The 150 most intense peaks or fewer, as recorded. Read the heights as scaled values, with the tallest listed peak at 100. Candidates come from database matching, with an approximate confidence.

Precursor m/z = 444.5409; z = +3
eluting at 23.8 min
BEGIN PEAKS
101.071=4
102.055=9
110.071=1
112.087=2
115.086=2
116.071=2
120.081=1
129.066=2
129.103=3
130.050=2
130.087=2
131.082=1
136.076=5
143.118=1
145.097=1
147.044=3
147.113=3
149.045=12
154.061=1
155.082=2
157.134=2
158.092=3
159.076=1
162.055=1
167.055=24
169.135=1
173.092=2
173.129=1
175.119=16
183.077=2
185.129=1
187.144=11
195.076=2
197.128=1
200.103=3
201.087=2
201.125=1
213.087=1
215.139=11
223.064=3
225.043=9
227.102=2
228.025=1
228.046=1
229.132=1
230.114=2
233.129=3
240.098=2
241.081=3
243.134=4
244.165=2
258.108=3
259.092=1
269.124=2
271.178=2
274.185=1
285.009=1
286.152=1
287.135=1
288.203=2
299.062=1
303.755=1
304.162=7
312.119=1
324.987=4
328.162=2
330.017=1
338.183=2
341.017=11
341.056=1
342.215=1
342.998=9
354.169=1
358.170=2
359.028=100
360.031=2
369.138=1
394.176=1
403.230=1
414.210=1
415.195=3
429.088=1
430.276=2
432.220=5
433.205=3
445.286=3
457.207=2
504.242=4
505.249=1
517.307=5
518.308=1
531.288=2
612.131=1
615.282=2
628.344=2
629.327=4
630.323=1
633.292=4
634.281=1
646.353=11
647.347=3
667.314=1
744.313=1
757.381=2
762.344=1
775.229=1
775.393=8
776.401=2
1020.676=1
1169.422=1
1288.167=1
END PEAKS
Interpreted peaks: 175.119 y1 | 102.055 imm(E) | 304.162 y2 | 504.242 y4 | 101.071 imm(Q) | 158.092 y1-17 | 200.103 b2 | 415.195 y3-18 | 433.205 y3 | 183.077 b2-17 | 328.162 b3 | 457.207 b4 | 112.087 imm(R-17) | 286.152 y2-18 | 505.249 y4 13C | 287.135 y2-17 | 744.313 y6-18
Potential peptides:
1) AQQELEEAEER, probability 90%
Molecular formula: C53H86N16O24; Calculated monoisotopic mass: 1330.6001 Da; Error: +0.6 ppm; Backbone bonds with an ion: 7 of 10; Neutral mass: 1330.601 Da; Residues whose order the peaks leave open: A1-Q2, L5-E7

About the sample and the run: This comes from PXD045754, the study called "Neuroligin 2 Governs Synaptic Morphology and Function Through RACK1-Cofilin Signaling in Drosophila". The sample comes from Drosophila melanogaster. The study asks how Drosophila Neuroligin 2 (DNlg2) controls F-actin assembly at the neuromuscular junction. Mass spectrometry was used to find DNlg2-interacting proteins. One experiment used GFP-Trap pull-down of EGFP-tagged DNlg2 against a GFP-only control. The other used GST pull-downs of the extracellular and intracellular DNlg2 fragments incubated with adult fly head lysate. Sample details: extract: affinity pull-down. Proteins were proteolysed with trypsin. The instrument was Q Exactive, and the fragmentation method was HCD.